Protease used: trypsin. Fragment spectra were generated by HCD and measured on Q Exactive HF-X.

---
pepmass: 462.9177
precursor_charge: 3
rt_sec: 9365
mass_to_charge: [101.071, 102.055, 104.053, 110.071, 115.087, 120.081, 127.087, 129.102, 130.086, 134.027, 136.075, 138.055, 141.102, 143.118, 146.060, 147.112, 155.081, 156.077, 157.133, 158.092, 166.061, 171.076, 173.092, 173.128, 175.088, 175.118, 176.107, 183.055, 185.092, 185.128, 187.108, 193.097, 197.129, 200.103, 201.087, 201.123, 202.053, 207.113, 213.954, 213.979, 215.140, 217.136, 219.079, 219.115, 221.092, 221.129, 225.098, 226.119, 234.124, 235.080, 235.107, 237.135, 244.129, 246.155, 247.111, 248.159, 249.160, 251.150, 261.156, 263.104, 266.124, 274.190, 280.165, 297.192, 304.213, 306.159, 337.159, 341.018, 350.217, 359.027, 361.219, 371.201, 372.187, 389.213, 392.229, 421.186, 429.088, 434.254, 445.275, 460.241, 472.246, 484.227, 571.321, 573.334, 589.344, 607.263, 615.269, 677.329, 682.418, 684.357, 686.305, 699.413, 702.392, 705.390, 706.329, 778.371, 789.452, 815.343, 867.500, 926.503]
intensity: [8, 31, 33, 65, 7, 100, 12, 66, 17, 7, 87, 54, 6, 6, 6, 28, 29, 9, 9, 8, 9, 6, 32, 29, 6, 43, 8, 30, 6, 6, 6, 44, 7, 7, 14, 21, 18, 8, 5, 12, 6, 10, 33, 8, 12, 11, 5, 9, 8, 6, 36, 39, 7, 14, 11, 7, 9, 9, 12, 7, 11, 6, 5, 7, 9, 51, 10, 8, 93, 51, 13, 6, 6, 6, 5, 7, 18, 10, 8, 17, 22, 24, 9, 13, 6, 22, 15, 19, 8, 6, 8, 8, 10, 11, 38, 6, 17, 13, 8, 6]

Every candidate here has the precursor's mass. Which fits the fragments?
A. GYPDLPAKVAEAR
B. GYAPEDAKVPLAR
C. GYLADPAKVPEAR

C; GYLADPAKVPEAR. Tally of matched b and y ions: 3 for A, 3 for B and 8 for C.

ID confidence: confident
Identified fragments:
ion	m/z
y1+	175.118
y2+	246.155
y4+	472.246
y5+	571.321
y6+	699.413
y8+	867.500
y8++	434.254
b2+	221.092
y1-NH3+	158.092
a2+	193.097
int(PAK)	297.192
imm E	102.055
imm Y	136.075
Probable co-eluting peptide: HQAFMAELAQNK/3 at m/z 463.23, with y1+ 147.112, y2+ 261.156, b2+ 266.124, b3+ 337.159, y3+ 389.213, b4+ 484.227, y5+ 573.334, b5+ 615.269, b6+ 686.305, b7+ 815.343